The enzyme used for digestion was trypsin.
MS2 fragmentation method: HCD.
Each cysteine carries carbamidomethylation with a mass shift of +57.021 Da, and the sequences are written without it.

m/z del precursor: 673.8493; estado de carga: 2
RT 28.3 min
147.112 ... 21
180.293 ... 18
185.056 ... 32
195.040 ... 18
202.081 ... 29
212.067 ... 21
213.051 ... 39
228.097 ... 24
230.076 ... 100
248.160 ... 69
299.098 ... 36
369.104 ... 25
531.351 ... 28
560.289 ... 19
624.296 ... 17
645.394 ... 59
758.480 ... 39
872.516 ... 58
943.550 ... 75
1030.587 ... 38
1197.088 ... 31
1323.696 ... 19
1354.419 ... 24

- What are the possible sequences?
  DNSSANLNGLITK (prob. 0.99)

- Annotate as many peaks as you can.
  147.11 [y1], 202.08 [a2], 212.07 [b2-H2O], 213.05 [b2-NH3], 230.08 [b2], 248.16 [y2], 299.10 [b3-H2O], 531.35 [y5], 645.39 [y6], 758.48 [y7], 872.52 [y8], 943.55 [y9], 1030.59 [y10]

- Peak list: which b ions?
  b2.